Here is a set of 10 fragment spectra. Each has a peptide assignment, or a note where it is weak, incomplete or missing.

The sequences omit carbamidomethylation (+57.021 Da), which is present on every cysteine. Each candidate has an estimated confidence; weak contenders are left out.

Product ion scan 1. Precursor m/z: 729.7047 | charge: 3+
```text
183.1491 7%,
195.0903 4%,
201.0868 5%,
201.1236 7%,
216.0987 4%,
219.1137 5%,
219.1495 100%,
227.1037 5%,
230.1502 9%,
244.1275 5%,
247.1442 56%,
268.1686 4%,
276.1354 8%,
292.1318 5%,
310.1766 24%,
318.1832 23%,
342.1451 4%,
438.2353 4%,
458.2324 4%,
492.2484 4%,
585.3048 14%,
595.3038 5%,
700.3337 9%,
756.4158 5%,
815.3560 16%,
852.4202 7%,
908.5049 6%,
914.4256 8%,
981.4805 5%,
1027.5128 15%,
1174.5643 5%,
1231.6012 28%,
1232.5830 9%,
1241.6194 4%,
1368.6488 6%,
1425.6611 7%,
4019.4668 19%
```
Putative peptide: FVAFSPLGHGFLVDDFQYK
Reliability: 99%
Error: +3.9 ppm
Order taken from the database: F1-V2, F4-G8, G10-F11, Y18-K19
Assignments:
m/z 219.1137: internal AF
m/z 219.1495: a2+
m/z 247.1442: b2+
m/z 276.1354: internal FQ
m/z 292.1318: internal QY
m/z 310.1766: y2+
m/z 318.1832: b3+
m/z 438.2353: y3+
m/z 585.3048: y4+
m/z 700.3337: y5+
m/z 815.3560: y6+
m/z 914.4256: y7+
m/z 1027.5128: y8+
m/z 1231.6012: y10+
m/z 1368.6488: y11+

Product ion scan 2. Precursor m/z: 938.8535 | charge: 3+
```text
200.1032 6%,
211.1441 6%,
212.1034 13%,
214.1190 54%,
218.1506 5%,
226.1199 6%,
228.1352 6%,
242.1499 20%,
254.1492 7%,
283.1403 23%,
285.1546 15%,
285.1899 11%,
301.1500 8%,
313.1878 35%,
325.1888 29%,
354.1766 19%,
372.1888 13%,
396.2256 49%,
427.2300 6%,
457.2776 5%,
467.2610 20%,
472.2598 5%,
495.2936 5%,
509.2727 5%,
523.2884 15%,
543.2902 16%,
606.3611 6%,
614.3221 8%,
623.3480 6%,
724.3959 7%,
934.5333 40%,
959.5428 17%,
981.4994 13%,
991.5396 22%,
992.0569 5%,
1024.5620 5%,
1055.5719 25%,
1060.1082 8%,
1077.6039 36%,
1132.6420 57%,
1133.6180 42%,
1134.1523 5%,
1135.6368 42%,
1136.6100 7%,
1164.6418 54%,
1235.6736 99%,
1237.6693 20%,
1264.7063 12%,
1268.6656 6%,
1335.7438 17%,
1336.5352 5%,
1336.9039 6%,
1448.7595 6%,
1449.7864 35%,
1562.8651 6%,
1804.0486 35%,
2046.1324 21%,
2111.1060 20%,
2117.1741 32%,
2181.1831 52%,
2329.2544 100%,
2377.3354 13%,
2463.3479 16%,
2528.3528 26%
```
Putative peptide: AAAASIFAQNPQLVQM[Oxidation]IQGRLGSLVGR via the M+2 peak
Reliability: 90%
Order taken from the database: P11-R27
Assignments:
m/z 214.1190: b3+
m/z 285.1546: b4+
m/z 301.1500: internal AAAS
m/z 354.1766: b5-H2O+
m/z 372.1888: b5+
m/z 467.2610: b6-H2O+
m/z 614.3221: b7-H2O+
m/z 934.5333: y17++
m/z 991.5396: y18++
m/z 1055.5719: y19++
m/z 1132.6420: y21-CH4SO++
m/z 1164.6418: y21++
m/z 1264.7063: y23++
m/z 1335.7438: y25++
m/z 1804.0486: y17-CH4SO+
m/z 2181.1831: y20+
m/z 2528.3528: y23+

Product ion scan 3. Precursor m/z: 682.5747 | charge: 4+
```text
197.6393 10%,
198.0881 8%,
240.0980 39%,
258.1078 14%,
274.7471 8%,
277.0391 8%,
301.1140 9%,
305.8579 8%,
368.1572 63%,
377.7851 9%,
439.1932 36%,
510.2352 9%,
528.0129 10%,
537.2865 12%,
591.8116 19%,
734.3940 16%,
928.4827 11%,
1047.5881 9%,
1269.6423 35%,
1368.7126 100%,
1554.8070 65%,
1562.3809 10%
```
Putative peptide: EQQAADETN[Deamidated]GQSVVSPYAGTRPHQR
Reliability: 75%
Other candidates: EQQAADETNGQSVVSPYAGTRPHQR via the M+1 peak 10%
Assignments under the best match:
m/z 240.0980: b2-H2O+
m/z 258.1078: b2+
m/z 301.1140: internal N[Deamidated]GQ
m/z 368.1572: b3-H2O+
m/z 439.1932: b4-H2O+
m/z 510.2352: b5-H2O+
m/z 537.2865: y4+
m/z 591.8116: y10++
m/z 734.3940: y13++
m/z 1269.6423: y11+
m/z 1368.7126: y12+
m/z 1554.8070: y14+

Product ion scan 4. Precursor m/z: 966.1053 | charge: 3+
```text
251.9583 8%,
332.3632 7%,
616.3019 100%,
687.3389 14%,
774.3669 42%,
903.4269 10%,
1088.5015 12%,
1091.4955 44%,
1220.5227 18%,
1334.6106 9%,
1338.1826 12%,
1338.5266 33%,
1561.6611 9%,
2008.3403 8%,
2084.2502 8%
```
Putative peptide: RPGTASSASGTDAGTEDLESTESAPESQR via the M+2 peak
Reliability: 90%
Order taken from the database: R1-D12, A13-D17, S20-T21, P25-R29
Assignments:
m/z 616.3019: y5+
m/z 687.3389: y6+
m/z 774.3669: y7+
m/z 903.4269: y8+
m/z 1088.5015: b12+
m/z 1091.4955: y10+
m/z 1220.5227: y11+
m/z 1561.6611: b17+

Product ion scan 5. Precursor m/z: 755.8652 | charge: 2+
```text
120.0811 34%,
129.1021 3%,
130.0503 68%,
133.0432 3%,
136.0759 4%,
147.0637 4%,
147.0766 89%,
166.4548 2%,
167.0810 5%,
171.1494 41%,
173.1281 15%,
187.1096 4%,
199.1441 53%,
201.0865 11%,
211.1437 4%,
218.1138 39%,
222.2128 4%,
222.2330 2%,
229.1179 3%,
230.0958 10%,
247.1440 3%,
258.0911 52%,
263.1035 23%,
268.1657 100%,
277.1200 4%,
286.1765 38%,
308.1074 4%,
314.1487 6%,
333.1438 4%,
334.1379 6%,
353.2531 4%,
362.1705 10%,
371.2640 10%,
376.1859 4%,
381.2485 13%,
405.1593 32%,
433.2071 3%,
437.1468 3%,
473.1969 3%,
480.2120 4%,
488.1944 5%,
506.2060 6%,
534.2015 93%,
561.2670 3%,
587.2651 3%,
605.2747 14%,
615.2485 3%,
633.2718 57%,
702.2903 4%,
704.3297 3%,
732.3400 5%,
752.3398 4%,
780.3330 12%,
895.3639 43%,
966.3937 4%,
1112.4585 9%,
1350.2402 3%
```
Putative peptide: VVSIPCFEVFDAQ
Reliability: 99%
Error: -1.0 ppm
Protein: Transketolase (BJF96_g2608, A0A2J8FS45)
Order taken from the database: I4-V9
Assignments:
m/z 120.0811: imm(F)
m/z 130.0503: y1-NH3+
m/z 133.0432: imm(C(cam))
m/z 147.0766: y1+
m/z 171.1494: a2+
m/z 187.1096: internal VS
m/z 199.1441: b2+
m/z 201.0865: y2-NH3+
m/z 211.1437: internal IP
m/z 218.1138: y2+
m/z 229.1179: internal EV
m/z 230.0958: internal PC-CO
m/z 247.1440: internal VF
m/z 258.0911: internal PC
m/z 263.1035: internal FD
m/z 268.1657: b3-H2O+
m/z 277.1200: internal FE
m/z 286.1765: b3+
m/z 308.1074: internal CF
m/z 333.1438: y3+
m/z 334.1379: internal FDA
m/z 362.1705: internal VFD
m/z 376.1859: internal FEV
m/z 381.2485: b4-H2O+
m/z 405.1593: internal PCF
m/z 433.2071: internal VFDA
m/z 437.1468: internal CFE
m/z 480.2120: y4+
m/z 534.2015: internal PCFE
m/z 561.2670: y5-H2O+
m/z 633.2718: internal PCFEV

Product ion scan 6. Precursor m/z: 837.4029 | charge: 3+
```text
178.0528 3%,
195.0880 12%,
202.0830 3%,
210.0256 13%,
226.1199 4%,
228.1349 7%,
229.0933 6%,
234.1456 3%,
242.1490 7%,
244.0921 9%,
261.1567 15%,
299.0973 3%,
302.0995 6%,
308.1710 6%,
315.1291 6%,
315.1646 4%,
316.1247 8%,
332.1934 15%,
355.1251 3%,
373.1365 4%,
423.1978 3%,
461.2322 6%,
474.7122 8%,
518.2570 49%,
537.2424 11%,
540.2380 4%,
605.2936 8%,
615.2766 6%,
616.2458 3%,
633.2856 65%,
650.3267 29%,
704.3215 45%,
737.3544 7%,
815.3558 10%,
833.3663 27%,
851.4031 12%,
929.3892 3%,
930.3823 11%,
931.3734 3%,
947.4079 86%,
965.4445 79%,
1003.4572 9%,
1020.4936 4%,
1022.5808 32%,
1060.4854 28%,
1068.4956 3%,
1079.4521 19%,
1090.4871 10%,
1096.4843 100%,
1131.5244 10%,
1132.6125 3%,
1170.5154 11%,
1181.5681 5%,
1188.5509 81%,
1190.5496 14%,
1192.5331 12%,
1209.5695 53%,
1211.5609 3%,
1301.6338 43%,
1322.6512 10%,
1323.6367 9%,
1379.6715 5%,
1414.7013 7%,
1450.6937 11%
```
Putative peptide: GHLDNISNNMLIGAINEAN[Deamidated]GEANK
Reliability: 99%
Error: +0.1 ppm
Order taken from the database: G1-H2, N23-K24
Assignments:
m/z 195.0880: b2+
m/z 202.0830: internal SN
m/z 228.1349: internal NI
m/z 229.0933: internal NN
m/z 242.1490: internal IGA
m/z 244.0921: internal NE
m/z 261.1567: y2+
m/z 302.0995: internal N[Deamidated]GE
m/z 308.1710: b3+
m/z 315.1291: internal NEA
m/z 315.1646: y3-NH3+
m/z 316.1247: internal SNN
m/z 332.1934: y3+
m/z 373.1365: internal EAN[Deamidated]G
m/z 423.1978: b4+
m/z 461.2322: y4+
m/z 474.7122: b9-NH3++
m/z 518.2570: y5+
m/z 537.2424: b5+
m/z 540.2380: b10-NH3++
m/z 605.2936: b11++
m/z 615.2766: y6-H2O+
m/z 633.2856: y6+
m/z 650.3267: b6+
m/z 704.3215: y7+
m/z 737.3544: b7+
m/z 815.3558: y8-H2O+
m/z 833.3663: y8+
m/z 851.4031: b8+
m/z 929.3892: y9-H2O+
m/z 930.3823: y9-NH3+
m/z 947.4079: y9+
m/z 965.4445: b9+
m/z 1060.4854: y10+
m/z 1068.4956: a10+
m/z 1079.4521: b10-NH3+
m/z 1096.4843: b10+
m/z 1131.5244: y11+
m/z 1181.5681: a11+
m/z 1188.5509: y12+
m/z 1192.5331: b11-NH3+
m/z 1209.5695: b11+
m/z 1301.6338: y13+
m/z 1322.6512: b12+
m/z 1379.6715: b13+
m/z 1414.7013: y14+
m/z 1450.6937: b14+

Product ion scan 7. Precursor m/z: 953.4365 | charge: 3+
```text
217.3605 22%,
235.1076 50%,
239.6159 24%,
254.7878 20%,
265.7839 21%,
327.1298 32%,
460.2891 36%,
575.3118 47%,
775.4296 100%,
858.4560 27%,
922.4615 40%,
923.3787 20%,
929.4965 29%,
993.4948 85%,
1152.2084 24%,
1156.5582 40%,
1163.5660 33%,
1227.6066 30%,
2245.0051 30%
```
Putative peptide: DFDPNDEQGALDAIEAYAM[Oxidation]SIDLTAR via the M+1 peak
Reliability: 85%
Order taken from the database: D1-E15, S20-I21, L23-R26
Assignments:
m/z 235.1076: a2+
m/z 327.1298: internal DPN
m/z 460.2891: y4+
m/z 575.3118: y5+
m/z 775.4296: y7+
m/z 922.4615: y8+
m/z 929.4965: y9-CH4SO+
m/z 993.4948: y9+
m/z 1156.5582: y10+
m/z 1227.6066: y11+

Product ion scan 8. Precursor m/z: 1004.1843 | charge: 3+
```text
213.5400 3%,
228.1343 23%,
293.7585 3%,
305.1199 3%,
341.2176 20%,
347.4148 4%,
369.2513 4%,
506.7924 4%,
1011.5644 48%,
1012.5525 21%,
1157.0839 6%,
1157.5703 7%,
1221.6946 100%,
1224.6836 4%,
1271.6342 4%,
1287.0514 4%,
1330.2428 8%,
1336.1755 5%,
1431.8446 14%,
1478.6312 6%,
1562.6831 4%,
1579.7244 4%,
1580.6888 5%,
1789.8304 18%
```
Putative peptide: NLIEDIGDEGITADTPIPIPNVNEAVLR, carrying a sodium ion in place of a proton (+21.982 Da) at an undetermined site
Reliability: 40%
Assignments:
m/z 228.1343: b2+
m/z 341.2176: b3+
m/z 1011.5644: y9+
m/z 1157.0839: y22++
m/z 1221.6946: y11+
m/z 1431.8446: y13+
m/z 1562.6831: b15-NH3+
m/z 1579.7244: b15+
m/z 1789.8304: b17+

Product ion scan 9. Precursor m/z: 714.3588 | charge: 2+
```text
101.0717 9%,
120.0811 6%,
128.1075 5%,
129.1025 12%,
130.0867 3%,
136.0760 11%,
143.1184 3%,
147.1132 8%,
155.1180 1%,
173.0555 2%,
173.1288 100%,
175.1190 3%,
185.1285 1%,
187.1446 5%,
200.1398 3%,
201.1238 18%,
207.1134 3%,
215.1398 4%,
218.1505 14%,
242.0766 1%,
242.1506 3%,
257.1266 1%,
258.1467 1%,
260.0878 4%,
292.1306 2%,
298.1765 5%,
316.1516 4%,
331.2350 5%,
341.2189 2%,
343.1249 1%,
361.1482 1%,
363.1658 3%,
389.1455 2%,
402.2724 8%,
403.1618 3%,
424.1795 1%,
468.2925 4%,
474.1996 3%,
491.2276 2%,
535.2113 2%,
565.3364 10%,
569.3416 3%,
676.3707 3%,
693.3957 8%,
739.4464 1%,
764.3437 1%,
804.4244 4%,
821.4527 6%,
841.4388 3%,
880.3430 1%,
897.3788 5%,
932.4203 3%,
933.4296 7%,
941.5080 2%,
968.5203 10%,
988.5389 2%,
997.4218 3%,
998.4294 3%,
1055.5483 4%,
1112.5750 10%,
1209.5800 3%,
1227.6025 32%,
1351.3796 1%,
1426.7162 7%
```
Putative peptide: TVDGSFQQYAIAK
Reliability: 99%
Error: -4.3 ppm
Protein: alcohol dehydrogenase (BJF96_g4110, A0A2J8CIU0)
Order taken from the database: T1-V2
Assignments:
m/z 101.0717: imm(Q)
m/z 120.0811: imm(F)
m/z 129.1025: y1-H2O+
m/z 130.0867: y1-NH3+
m/z 136.0760: imm(Y)
m/z 147.1132: y1+
m/z 173.0555: internal DG
m/z 173.1288: a2+
m/z 185.1285: internal AI
m/z 200.1398: y2-H2O+
m/z 201.1238: b2+
m/z 218.1505: y2+
m/z 242.0766: internal DGS-H2O
m/z 257.1266: internal QQ
m/z 260.0878: internal DGS
m/z 292.1306: internal QY
m/z 316.1516: b3+
m/z 331.2350: y3+
m/z 363.1658: internal SFQ
m/z 402.2724: y4+
m/z 491.2276: internal SFQQ
m/z 565.3364: y5+
m/z 676.3707: y6-NH3+
m/z 693.3957: y6+
m/z 804.4244: y7-NH3+
m/z 821.4527: y7+
m/z 968.5203: y8+
m/z 1055.5483: y9+
m/z 1112.5750: y10+
m/z 1227.6025: y11+

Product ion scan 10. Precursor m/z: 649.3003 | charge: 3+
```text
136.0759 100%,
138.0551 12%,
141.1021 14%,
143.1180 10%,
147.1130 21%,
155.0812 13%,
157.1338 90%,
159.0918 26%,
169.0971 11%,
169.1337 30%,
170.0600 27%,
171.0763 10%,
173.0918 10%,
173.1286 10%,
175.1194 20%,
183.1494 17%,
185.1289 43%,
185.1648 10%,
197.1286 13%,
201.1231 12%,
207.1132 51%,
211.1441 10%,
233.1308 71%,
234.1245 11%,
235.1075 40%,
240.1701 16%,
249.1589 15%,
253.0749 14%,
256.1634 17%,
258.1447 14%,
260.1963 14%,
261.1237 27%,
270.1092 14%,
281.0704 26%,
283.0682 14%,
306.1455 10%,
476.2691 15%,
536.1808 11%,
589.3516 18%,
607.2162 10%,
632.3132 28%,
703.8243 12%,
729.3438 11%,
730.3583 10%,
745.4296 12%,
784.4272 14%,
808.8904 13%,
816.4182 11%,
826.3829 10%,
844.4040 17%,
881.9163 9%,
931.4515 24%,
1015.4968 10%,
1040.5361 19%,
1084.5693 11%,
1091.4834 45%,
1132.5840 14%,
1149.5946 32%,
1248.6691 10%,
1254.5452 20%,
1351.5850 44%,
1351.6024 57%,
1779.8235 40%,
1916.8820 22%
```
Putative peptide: EAEPIDEELCKEIEGGK
Reliability: 25%
Assignments:
m/z 147.1130: y1+
m/z 173.0918: a2+
m/z 632.3132: y6+
m/z 703.8243: y12++
m/z 808.8904: y14++

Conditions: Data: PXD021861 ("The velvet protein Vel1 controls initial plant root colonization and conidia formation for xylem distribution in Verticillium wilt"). Sample source (organism): Verticillium dahliae JR2. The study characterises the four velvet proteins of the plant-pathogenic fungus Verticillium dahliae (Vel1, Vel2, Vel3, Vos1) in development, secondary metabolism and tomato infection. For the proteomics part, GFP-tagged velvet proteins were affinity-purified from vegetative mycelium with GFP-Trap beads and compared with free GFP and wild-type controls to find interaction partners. Proteins were digested with trypsin. Instrument of acquisition: Q Exactive HF. Where isotope peaks gave a fragment's charge, it was converted to its singly charged m/z.